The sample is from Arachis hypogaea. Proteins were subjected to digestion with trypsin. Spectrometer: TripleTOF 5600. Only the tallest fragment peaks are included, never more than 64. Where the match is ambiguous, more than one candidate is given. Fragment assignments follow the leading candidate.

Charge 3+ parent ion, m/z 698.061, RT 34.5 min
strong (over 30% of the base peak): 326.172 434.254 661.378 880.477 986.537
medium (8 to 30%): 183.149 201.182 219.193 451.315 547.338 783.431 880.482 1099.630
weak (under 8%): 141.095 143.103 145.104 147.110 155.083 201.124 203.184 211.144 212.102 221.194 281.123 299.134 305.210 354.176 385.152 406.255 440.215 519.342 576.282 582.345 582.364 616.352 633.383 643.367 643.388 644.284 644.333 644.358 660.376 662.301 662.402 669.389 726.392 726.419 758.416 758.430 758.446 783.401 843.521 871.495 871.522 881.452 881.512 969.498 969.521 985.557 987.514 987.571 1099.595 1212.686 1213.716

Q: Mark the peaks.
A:
mz,ion
451.315,y(1)
582.364,y(2)
669.389,y(3)
726.419,y(4)
783.431,y(5)
880.482,y(6)
434.254,b(1)
547.338,b(2)
661.378,b(3)
758.430,b(4)
871.522,b(5)
986.537,b(6)
1099.630,b(7)
643.367,b(3)-H2O
644.358,b(3)-NH3
969.521,b(6)-NH3
406.255,a(1)
519.342,a(2)
633.383,a(3)
843.521,a(5)
155.083,int PG
183.149,int PI-CO
211.144,int PI
212.102,int NP
299.134,int PGGS
326.172,int PID
440.215,int NPID
305.210,intact tag

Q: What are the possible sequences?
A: [iTRAQ8plex]-ELNPIDIIPGGSMK[iTRAQ8plex] [0.99]